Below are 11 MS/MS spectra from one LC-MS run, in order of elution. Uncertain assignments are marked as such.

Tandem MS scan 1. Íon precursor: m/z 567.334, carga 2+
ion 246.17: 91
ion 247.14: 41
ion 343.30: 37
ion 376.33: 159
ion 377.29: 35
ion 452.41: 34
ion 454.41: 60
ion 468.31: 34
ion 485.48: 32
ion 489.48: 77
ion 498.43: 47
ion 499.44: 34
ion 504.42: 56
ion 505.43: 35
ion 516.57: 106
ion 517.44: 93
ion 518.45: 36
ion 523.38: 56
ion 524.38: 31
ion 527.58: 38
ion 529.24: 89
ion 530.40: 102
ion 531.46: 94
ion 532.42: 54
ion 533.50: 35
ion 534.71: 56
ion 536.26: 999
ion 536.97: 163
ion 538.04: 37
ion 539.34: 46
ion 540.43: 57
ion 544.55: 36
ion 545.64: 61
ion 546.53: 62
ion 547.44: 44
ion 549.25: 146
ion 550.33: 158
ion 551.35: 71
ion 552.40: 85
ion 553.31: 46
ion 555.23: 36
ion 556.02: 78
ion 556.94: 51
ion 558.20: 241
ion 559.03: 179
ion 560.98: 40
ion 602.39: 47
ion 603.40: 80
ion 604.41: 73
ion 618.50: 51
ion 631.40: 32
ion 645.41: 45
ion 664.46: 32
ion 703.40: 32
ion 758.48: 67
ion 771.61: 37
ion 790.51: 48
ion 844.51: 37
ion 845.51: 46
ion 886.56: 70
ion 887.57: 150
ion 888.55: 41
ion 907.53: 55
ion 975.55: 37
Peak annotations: 376.33 y1+ +K[TMT6plex]; 489.48 y2+ +L; 618.50 y3+ +E; 907.53 y6+ +SSD; 516.57 b5+; 645.41 b6+ +E; 758.48 b7+ +L; 498.43 b5-H2O+; 558.20 parent-H2O++; 377.29 y1+ iso1
Matches:
* LLSSDELK[TMT6plex] (confidence 90%)
Mods: a TMT 6/10/11-plex tag on K8
Theoretical neutral mass: 1132.6542 Da
Matched intensity: 17%
Measured neutral mass: 1132.653 Da

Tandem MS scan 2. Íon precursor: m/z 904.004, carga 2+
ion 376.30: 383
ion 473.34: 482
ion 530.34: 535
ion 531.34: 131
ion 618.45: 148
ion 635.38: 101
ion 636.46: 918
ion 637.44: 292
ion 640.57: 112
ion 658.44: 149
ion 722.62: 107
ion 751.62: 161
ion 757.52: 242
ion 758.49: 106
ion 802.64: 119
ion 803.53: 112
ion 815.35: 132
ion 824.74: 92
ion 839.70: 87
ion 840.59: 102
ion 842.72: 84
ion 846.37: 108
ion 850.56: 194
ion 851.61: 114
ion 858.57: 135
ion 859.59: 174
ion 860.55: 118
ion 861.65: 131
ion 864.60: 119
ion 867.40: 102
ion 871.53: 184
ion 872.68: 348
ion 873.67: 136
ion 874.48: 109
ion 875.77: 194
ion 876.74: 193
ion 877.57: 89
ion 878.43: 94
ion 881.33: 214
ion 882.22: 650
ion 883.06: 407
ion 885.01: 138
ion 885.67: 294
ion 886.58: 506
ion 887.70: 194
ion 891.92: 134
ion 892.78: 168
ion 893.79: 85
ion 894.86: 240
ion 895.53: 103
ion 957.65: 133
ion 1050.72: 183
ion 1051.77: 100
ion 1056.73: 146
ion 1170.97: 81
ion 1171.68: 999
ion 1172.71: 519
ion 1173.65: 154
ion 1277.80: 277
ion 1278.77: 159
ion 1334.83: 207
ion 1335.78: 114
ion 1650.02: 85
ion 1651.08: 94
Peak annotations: 376.30 y1+ +K[TMT6plex]; 473.34 y2+ +P; 636.46 y3+ +Y; 751.62 y4+ +D; 850.56 y5+ +V; 1050.72 y7+ +TV; 1277.80 y10+ +GAV; 530.34 b3+ +[TMT6plex]-QGN[Deamidated]; 658.44 b5+ +GA; 757.52 b6+ +V; 858.57 b7+ +T; 957.65 b8+ +V; 1056.73 b9+ +V; 1171.68 b10+ +D; 1334.83 b11+ +Y; 618.45 y3-H2O+; 840.59 b7-H2O+; 531.34 b3+ iso1; 637.44 y3+ iso1; 758.49 b6+ iso1; 851.61 y5+ iso1; 1051.77 y7+ iso1; 1172.71 b10+ iso1; 1278.77 y10+ iso1; 1335.78 b11+ iso1
Matches:
* [TMT6plex]-QGN[Deamidated]GAVTVVDYPK[TMT6plex] (confidence 95%)
Mods: a TMT 6/10/11-plex tag on the N-terminus, deamidation on N3 and a TMT 6/10/11-plex tag on K13
Theoretical neutral mass: 1805.9929 Da
Matched intensity: 51%
Measured neutral mass: 1805.993 Da

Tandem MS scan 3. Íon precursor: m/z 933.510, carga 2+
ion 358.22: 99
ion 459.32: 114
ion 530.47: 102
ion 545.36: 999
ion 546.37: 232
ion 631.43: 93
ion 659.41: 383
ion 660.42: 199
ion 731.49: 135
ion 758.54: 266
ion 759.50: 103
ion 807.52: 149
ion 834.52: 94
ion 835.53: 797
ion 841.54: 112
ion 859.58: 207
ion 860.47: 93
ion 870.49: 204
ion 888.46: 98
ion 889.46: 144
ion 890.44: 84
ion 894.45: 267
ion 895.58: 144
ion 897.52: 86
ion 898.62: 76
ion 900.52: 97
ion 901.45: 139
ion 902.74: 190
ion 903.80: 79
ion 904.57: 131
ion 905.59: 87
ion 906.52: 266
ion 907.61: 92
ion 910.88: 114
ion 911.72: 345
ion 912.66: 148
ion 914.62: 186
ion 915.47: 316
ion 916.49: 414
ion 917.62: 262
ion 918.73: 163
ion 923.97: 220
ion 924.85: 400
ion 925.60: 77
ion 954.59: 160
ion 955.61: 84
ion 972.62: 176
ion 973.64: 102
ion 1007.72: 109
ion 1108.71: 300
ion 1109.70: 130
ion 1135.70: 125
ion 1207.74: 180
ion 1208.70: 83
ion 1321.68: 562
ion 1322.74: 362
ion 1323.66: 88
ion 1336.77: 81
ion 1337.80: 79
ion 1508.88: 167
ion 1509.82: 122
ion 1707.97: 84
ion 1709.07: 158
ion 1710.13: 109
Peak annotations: 545.36 y5+; 660.42 y6+ +N[Deamidated]; 731.49 y7+ +A; 894.45 y8+ +Y; 1007.72 y9+ +I; 1108.71 y10+ +T; 1207.74 y11+ +V; 1336.77 y12+ +E; 1508.88 y14+ +TA; 358.22 b1+ +[TMT6plex]-Q; 459.32 b2+ +T; 530.47 b3+ +A; 659.41 b4+ +E; 758.54 b5+ +V; 859.58 b6+ +T; 972.62 b7+ +I; 1135.70 b8+ +Y; 1321.68 b10+ +AN[Deamidated]; 841.54 b6-H2O+; 954.59 b7-H2O+; 631.43 a4+; 924.85 parent-H2O++; 546.37 y5+ iso1; 759.50 b5+ iso1; 860.47 b6+ iso1; 895.58 y8+ iso1; 973.64 b7+ iso1; 1109.70 y10+ iso1; 1208.70 y11+ iso1; 1322.74 b10+ iso1; 1337.80 y12+ iso1; 1509.82 y14+ iso1
Matches:
* [TMT6plex]-QTAEVTIYAN[Deamidated]GTVIR (confidence 99%)
Mods: a TMT 6/10/11-plex tag on the N-terminus and deamidation on N10
Theoretical neutral mass: 1865.0097 Da
Matched intensity: 55%
Measured neutral mass: 1865.005 Da

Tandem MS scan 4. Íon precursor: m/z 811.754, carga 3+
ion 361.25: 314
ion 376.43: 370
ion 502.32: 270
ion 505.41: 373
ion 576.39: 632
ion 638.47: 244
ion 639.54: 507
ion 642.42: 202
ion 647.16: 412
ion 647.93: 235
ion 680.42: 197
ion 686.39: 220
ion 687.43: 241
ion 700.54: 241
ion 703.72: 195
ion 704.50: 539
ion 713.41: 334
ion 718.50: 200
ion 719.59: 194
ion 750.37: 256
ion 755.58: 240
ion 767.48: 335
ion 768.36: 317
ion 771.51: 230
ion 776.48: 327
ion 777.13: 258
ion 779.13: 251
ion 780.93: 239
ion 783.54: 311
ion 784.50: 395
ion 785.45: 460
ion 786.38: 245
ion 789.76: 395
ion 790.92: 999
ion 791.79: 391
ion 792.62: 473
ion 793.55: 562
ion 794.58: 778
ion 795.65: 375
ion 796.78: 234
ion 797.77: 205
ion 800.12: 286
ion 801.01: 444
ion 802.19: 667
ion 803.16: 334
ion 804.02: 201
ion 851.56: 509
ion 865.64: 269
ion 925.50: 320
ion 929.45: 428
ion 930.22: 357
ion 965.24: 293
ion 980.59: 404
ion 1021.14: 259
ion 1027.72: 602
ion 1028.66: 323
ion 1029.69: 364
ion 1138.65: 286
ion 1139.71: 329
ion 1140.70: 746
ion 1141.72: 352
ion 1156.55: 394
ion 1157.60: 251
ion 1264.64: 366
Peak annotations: -
Matches: no reliable match
Measured neutral mass: 2432.240 Da

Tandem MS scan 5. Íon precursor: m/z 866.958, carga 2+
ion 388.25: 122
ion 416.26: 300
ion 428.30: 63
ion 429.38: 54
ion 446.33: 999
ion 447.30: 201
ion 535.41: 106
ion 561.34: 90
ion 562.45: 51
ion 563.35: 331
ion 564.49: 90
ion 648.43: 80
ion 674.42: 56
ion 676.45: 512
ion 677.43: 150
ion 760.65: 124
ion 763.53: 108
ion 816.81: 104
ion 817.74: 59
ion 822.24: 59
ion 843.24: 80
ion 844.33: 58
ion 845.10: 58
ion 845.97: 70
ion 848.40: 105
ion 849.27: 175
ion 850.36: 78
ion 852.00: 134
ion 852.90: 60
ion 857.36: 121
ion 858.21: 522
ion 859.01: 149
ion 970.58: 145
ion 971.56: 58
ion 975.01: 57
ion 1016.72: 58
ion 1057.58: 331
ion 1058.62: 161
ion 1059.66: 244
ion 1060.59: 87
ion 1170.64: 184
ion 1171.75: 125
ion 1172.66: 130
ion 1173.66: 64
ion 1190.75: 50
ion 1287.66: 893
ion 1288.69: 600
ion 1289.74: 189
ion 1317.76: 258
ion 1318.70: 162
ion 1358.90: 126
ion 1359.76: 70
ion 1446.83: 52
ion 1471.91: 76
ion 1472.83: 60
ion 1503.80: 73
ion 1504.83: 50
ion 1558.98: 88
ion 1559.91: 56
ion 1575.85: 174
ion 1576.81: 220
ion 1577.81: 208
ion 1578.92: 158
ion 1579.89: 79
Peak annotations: 446.33 y4+; 561.34 y5+ +D; 674.42 y6+ +L; 970.58 y9+ +D[Dehydrated]AQ; 1057.58 y10+ +S; 1170.64 y11+ +L; 1317.76 y12+ +F; 1446.83 y13+ +E; 416.26 b2+ +[TMT6plex]-GE; 563.35 b3+ +F; 676.45 b4+ +L; 763.53 b5+ +S; 1059.66 b8+ +D[Dehydrated]AQ; 1172.66 b9+ +L; 1287.66 b10+ +D; 1471.91 b12+ +AL; 1558.98 b13+ +S; 388.25 a2+; 535.41 a3+; 648.43 a4+; 858.21 parent-H2O++; 447.30 y4+ iso1; 564.49 b3+ iso1; 677.43 b4+ iso1; 971.56 y9+ iso1; 1058.62 y10+ iso1; 1060.59 b8+ iso1; 1171.75 y11+ iso1; 1173.66 b9+ iso1; 1288.69 b10+ iso1; 1318.70 y12+ iso1; 1472.83 b12+ iso1; 1559.91 b13+ iso1
Matches:
* [TMT6plex]-GEFLSD[Dehydrated]AQLDALSR (confidence 85%)
* [TMT6plex]-GEFLS[Dehydrated]DAQLDALSR (confidence 5%)
The fragments leave the site open.
Mods: a TMT 6/10/11-plex tag on the N-terminus and dehydration on D6
Theoretical neutral mass: 1731.8995 Da
Matched intensity: 71%
Measured neutral mass: 1731.901 Da

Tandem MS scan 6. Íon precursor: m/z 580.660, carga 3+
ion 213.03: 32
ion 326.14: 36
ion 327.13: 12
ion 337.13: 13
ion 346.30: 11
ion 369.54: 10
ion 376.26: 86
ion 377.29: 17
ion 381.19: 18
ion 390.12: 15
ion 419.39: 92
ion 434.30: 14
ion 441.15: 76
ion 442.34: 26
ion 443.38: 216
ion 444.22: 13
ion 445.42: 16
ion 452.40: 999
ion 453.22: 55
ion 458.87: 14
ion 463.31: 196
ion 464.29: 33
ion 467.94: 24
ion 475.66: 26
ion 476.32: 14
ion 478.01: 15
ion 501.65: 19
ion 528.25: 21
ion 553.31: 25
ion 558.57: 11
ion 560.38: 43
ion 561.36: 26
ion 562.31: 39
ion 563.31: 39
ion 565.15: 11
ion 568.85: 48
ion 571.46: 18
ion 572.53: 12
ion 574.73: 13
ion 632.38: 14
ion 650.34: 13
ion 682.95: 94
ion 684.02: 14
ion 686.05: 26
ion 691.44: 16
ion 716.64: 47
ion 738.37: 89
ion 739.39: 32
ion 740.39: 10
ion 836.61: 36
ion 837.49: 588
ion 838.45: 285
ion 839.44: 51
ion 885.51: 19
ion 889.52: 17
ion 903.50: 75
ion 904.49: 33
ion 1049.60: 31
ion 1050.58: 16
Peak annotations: 376.26 y1+ +K[TMT6plex]; 463.31 y2+ +S; 903.50 y6+; 452.40 y6++; 738.37 b4+; 837.49 b5+ +V; 419.39 b5++; 467.94 b6++ +P; 1049.60 b7+ +D; 560.38 y3-H2O+; 443.38 y6-H2O++; 464.29 y2+ iso1; 739.39 b4+ iso1; 838.45 b5+ iso1; 904.49 y6+ iso1; 1050.58 b7+ iso1
Matches:
* [TMT6plex]-FTPYVPDLDSK[TMT6plex] (confidence 99%)
Mods: a TMT 6/10/11-plex tag on the N-terminus and a TMT 6/10/11-plex tag on K11
Theoretical neutral mass: 1738.9547 Da
Matched intensity: 73%
Measured neutral mass: 1738.958 Da

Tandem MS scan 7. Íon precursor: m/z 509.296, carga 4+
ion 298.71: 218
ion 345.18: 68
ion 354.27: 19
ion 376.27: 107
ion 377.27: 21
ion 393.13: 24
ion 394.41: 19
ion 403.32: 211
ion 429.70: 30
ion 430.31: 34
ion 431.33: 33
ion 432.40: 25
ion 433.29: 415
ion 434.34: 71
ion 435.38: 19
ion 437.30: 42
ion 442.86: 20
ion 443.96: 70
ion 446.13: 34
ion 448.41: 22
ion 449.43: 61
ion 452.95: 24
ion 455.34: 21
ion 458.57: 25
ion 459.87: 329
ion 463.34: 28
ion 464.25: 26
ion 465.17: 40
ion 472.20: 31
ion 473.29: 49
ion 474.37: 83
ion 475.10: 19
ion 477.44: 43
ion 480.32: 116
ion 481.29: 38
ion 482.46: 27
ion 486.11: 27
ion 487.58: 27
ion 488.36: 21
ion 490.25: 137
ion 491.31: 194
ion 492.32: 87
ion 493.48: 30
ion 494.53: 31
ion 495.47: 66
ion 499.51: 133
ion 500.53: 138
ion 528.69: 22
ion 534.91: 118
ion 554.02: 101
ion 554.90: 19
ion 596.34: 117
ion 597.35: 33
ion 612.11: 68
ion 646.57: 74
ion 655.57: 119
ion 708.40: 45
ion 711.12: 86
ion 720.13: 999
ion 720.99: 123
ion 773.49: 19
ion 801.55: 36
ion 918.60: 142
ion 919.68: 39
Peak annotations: 376.27 y1+ +K[TMT6plex]; 433.29 y2+ +G; 596.34 y3+ +Y; 298.71 y3++; 655.57 b10++; 720.13 b11++ +E; 801.55 b12++ +Y; 711.12 b11-H2O++; 377.27 y1+ iso1; 434.34 y2+ iso1; 597.35 y3+ iso1
Matches:
* [TMT6plex]-LGDILRPLN[Deamidated]SEYGK[TMT6plex] (confidence 90%)
Mods: a TMT 6/10/11-plex tag on the N-terminus, deamidation on N9 and a TMT 6/10/11-plex tag on K14
Theoretical neutral mass: 2033.1563 Da
Matched intensity: 40%
Measured neutral mass: 2033.155 Da

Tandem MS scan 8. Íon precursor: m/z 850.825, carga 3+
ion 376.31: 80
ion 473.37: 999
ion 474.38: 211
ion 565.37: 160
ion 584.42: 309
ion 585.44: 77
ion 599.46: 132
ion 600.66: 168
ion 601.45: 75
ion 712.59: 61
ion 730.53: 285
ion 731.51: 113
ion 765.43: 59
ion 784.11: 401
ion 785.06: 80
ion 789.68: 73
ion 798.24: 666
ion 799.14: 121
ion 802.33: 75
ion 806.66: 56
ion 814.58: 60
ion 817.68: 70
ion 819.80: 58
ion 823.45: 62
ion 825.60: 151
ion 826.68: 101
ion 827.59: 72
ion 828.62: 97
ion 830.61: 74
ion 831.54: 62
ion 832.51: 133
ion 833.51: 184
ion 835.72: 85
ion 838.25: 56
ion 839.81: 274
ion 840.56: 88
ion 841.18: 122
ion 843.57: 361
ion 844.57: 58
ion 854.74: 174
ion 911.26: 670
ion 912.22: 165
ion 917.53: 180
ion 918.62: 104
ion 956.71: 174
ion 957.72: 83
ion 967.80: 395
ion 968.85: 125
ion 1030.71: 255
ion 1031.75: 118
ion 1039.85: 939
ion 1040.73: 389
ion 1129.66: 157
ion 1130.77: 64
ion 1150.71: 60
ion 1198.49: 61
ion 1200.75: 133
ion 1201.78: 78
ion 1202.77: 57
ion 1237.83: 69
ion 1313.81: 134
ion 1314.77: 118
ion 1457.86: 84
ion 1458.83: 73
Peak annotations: -
Matches: unidentified
Measured neutral mass: 2549.453 Da

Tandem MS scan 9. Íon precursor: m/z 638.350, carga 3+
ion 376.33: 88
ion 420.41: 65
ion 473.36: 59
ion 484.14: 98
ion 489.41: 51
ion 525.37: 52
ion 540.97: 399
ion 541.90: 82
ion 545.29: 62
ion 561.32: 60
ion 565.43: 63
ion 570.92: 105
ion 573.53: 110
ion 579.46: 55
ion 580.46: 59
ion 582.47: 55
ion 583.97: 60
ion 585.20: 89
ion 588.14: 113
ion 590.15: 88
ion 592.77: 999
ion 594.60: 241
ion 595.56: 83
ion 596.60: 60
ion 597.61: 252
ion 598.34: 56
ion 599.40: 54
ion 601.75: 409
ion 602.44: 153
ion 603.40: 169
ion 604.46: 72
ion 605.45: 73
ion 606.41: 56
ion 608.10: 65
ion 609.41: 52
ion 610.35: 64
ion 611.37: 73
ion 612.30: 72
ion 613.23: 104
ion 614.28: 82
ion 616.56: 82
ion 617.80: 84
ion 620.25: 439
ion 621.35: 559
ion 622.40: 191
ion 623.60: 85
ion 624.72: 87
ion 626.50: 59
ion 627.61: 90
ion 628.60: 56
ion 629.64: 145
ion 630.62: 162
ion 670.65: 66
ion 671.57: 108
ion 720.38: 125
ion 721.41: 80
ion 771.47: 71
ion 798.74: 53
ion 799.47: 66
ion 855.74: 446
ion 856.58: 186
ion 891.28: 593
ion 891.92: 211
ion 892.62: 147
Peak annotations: 720.38 y6+; 613.23 b4+; 484.14 b7++ +PEQ; 540.97 b8++ +L; 597.61 b9++ +L; 855.74 b13++; 891.28 b14++ +A
Matches:
* [TMT6plex]-ATPNPEQLLFQQLAN (confidence 60%)
Measured neutral mass: 1912.028 Da

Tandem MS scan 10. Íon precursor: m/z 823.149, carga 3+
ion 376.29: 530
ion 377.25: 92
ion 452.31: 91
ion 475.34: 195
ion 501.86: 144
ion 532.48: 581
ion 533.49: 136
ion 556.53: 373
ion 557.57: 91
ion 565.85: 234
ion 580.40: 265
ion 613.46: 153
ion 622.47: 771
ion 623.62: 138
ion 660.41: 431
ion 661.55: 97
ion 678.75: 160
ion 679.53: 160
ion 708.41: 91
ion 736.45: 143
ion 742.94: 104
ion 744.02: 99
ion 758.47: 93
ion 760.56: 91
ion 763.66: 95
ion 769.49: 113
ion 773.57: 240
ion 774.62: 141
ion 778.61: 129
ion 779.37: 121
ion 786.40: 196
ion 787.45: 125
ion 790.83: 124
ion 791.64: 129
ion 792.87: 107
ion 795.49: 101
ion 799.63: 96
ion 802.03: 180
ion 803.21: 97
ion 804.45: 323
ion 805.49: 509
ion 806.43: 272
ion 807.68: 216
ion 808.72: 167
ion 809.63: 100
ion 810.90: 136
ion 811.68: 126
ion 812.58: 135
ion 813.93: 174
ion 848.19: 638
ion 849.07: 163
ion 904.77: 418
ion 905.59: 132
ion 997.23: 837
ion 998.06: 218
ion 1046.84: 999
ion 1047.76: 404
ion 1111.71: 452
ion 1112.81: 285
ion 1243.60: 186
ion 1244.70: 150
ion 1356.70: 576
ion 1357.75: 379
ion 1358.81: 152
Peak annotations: 376.29 y1+ +K[TMT6plex]; 475.34 y2+ +V; 532.48 y3+ +G; 773.57 y5+ +LQ; 1111.71 y8+ +PQL; 556.53 y8++; 1243.60 b9+; 622.47 b9++; 1356.70 b10+ +L; 791.64 b12++ +PQ; 848.19 b13++ +L; 997.23 b16++ +LQG; 1046.84 b17++ +V; 660.41 y4+ or b4+; 904.77 y14++ or b14++; 377.25 y1+ iso1; 533.49 y3+ iso1; 774.62 y5+ iso1; 1112.81 y8+ iso1; 1244.70 b9+ iso1; 1357.75 b10+ iso1
Matches:
* [TMT6plex]-APDFNN[Deamidated]LQILPQLLQGVK[TMT6plex] (confidence 35%)
* [TMT6plex]-APDFN[Deamidated]NLQILPQLLQGVK[TMT6plex] (confidence 25%)
The fragments leave the site open.
Measured neutral mass: 2466.425 Da

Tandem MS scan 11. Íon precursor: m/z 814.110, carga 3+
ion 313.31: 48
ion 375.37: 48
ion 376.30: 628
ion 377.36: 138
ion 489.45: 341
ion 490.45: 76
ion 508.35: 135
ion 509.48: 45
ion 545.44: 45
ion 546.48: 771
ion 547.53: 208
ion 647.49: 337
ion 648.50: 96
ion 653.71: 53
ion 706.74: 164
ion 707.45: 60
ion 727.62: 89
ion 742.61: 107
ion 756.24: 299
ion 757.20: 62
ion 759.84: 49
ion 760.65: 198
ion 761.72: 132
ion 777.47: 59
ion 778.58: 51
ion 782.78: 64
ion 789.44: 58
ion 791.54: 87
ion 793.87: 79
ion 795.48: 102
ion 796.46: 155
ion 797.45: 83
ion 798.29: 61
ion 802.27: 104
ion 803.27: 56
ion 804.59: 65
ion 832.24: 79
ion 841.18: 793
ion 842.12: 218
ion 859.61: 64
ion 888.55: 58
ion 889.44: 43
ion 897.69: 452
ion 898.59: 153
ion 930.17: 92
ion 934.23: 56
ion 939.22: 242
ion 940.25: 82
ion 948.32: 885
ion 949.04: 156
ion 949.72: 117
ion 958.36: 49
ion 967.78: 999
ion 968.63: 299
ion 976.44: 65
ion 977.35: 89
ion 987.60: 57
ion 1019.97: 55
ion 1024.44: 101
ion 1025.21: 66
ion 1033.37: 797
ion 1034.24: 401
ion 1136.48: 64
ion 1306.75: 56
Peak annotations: 376.30 y1+ +K[TMT6plex]; 489.45 y2+ +L; 546.48 y3+ +G; 647.49 y4+ +T; 760.65 y5+ +L; 859.61 y6+ +V; 987.60 y7+ +Q; 789.44 y13++; 508.35 b2+ +[TMT6plex]-DY; 1136.48 b9+; 1306.75 b11+ +GL; 727.62 b12++ +F; 791.54 b13++ +Q; 841.18 b14++ +V; 897.69 b15++ +L; 948.32 b16++ +T; 1033.37 b18++ +GL; 742.61 y5-H2O+; 888.55 b15-H2O++; 939.22 b16-H2O++; 377.36 y1+ iso1; 490.45 y2+ iso1; 509.48 b2+ iso1; 547.53 y3+ iso1; 648.50 y4+ iso1
Matches:
* [TMT6plex]-DYPGSNN[Deamidated]GTGLFQVLTGLK[TMT6plex] (confidence 90%)
* [TMT6plex]-DYPGSN[Deamidated]NGTGLFQVLTGLK[TMT6plex] (confidence 5%)
The fragments leave the site open.
Mods: a TMT 6/10/11-plex tag on the N-terminus, deamidation on N7 and a TMT 6/10/11-plex tag on K19
Theoretical neutral mass: 2439.3051 Da
Matched intensity: 58%
Measured neutral mass: 2439.308 Da

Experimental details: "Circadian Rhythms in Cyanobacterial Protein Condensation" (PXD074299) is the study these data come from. Organism: Synechococcus elongatus PCC 7942 = FACHB-805. Protease for the digest: trypsin. The fragmentation method was CID, and the measurements were made on Orbitrap Fusion Lumos. Fragment m/z values are accurate only to about 0.5.